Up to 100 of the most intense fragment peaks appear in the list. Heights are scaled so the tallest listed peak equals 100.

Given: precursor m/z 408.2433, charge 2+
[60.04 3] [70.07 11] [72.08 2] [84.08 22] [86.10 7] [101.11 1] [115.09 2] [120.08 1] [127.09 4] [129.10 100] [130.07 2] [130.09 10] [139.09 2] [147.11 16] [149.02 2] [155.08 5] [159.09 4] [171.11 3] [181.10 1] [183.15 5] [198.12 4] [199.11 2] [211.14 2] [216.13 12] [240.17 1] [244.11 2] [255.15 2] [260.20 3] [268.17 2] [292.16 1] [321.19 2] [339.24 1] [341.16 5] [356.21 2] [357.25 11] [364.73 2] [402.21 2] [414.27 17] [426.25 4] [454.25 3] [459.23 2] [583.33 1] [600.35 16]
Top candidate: SKWGPLK (prob. 50%) or SKWGPIK (prob. 50%)
Observed mass: 814.472 Da
Annotated peaks (first sequence): {"60.04": "a(1)", "70.07": "Imm-P", "84.08": "Imm-K-NH3", "86.10": "Imm-L/I", "101.11": "Imm-K", "127.09": "internal GP-CO", "129.10": "y(1)-H2O", "130.09": "y(1)-NH3", "147.11": "y(1)", "155.08": "internal GP", "159.09": "Imm-W", "183.15": "internal PL-CO", "198.12": "b(2)-H2O", "199.11": "b(2)-NH3", "211.14": "internal PL", "216.13": "b(2)", "244.11": "internal WG", "260.20": "y(2)", "268.17": "internal GPL", "292.16": "y(5)-NH3++", "339.24": "y(3)-H2O", "341.16": "internal WGP", "356.21": "y(6)-NH3++", "357.25": "y(3)", "364.73": "y(6)++", "402.21": "b(3)", "414.27": "y(4)", "454.25": "internal WGPL", "459.23": "b(4)", "583.33": "y(5)-NH3", "600.35": "y(5)"}

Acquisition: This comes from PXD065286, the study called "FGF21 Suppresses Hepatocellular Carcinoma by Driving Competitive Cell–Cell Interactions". The sample was sourced from Canis lupus familiaris. Digested with trypsin. Acquisition was done on Q Exactive.